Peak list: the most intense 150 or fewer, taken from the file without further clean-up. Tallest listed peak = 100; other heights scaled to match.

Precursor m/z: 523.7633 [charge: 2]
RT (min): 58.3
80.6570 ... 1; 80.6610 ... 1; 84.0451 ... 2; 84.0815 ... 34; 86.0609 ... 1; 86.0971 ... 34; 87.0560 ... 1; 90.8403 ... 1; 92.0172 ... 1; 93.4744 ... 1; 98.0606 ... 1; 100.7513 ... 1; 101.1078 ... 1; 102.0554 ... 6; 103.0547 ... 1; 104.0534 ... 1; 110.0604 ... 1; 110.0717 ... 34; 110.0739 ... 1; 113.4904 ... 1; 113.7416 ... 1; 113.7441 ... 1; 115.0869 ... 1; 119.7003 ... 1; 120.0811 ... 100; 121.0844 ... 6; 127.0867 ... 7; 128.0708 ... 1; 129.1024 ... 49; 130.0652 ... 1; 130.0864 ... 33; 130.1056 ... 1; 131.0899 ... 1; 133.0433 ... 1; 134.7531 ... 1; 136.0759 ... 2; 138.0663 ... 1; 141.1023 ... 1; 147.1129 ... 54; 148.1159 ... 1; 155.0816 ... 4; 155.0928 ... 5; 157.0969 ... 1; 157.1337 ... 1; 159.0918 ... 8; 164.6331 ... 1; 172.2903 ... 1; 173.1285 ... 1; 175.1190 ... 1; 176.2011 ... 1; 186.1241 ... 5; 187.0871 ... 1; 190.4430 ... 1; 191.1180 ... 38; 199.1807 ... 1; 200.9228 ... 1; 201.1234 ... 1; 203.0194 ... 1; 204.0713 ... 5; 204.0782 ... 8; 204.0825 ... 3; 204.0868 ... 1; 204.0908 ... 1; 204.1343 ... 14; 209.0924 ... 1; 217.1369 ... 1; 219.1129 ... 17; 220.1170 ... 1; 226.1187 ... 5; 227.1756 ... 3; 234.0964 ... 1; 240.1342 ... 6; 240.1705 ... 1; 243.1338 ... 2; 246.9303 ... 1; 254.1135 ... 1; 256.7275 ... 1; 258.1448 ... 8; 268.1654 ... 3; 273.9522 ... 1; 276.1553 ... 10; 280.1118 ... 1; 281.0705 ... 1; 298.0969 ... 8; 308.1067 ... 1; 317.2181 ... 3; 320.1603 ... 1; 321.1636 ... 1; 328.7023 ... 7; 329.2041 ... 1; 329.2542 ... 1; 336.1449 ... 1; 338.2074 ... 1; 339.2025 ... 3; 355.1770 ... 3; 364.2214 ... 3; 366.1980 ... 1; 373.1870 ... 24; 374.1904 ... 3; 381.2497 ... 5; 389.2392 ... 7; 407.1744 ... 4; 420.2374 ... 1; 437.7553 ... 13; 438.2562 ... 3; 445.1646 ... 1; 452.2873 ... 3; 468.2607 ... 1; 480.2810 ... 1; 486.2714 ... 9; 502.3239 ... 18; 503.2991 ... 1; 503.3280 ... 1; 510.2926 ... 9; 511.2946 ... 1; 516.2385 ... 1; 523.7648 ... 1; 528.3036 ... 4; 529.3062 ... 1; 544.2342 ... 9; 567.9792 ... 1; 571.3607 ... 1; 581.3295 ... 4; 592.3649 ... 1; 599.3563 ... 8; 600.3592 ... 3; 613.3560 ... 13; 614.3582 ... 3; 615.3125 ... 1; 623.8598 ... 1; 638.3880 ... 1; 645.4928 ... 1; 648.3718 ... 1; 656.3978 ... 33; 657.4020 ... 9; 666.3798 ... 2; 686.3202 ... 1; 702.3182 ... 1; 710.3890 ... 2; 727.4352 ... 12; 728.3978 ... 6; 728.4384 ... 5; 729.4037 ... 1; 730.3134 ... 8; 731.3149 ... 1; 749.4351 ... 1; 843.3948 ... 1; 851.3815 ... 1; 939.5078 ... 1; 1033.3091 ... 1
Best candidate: HC[Carbamidomethyl]FVWIGK
Chance of being right: 90%
Molecular formula: C50H71N13O10S | Calculated monoisotopic mass: 1045.5168 Da | Matched intensity: 51% | Backbone bonds with an ion: 6 of 7 | Precursor neutral mass: 1045.512 Da
Assigned peaks: {"84.0815": "immonium K-NH3", "86.0971": "immonium L/I", "101.1078": "immonium K", "110.0717": "immonium H", "120.0811": "immonium F", "121.0844": "immonium F isotope", "129.1024": "y_1-H2O+", "130.0864": "y_1-NH3+", "130.1056": "y_1-H2O+ isotope", "131.0899": "y_1-NH3+ isotope", "133.0433": "immonium C(cam)", "147.1129": "y_1+", "148.1159": "y_1+ isotope", "159.0918": "immonium W", "186.1241": "y_2-H2O+", "204.1343": "y_2+", "280.1118": "internal C[Carbamidomethyl]F-CO", "298.0969": "b_2+", "308.1067": "internal C[Carbamidomethyl]F", "317.2181": "y_3+", "407.1744": "internal C[Carbamidomethyl]FV", "445.1646": "b_3+", "486.2714": "y_4-NH3+", "503.2991": "y_4+", "516.2385": "a_4+", "523.7648": "precursor++", "544.2342": "b_4+", "702.3182": "a_5+", "730.3134": "b_5+", "731.3149": "b_5+ isotope", "749.4351": "y_6+", "843.3948": "b_6+"}

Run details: Cleavage enzyme: trypsin. Data were collected on Q Exactive.